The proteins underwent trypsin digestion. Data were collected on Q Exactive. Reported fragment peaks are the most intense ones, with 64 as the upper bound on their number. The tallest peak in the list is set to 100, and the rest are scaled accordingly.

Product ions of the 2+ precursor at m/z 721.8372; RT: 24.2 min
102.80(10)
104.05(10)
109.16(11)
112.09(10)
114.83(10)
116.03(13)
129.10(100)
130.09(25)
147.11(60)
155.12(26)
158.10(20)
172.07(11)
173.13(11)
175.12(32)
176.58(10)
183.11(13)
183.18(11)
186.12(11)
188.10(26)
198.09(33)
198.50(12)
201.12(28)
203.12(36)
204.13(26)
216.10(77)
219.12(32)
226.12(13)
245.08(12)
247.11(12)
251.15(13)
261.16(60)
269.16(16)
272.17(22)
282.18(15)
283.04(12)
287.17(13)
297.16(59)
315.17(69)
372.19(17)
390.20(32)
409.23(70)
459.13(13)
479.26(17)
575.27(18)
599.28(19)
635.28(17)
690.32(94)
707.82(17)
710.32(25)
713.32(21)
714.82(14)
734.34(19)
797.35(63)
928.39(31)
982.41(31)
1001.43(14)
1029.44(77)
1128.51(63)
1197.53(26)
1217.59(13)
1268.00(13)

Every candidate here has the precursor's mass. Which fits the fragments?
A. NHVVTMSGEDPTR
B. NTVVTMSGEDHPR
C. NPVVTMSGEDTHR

NTVVTMSGEDHPR, option B.

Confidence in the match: 99%
Fragment ions: {"175.12": "y1", "272.17": "y2", "409.23": "y3", "710.32": "y6", "797.35": "y7", "928.39": "y8", "1029.44": "y9", "1128.51": "y10", "216.10": "b2", "315.17": "b3", "198.09": "b2-H2O", "297.16": "b3-H2O", "188.10": "a2", "287.17": "a3", "713.32": "precursor-NH3++", "173.13": "internal TV-CO", "183.11": "internal TV-H2O", "201.12": "internal TV", "245.08": "internal ED", "104.05": "immonium M", "112.09": "immonium R-NH3"}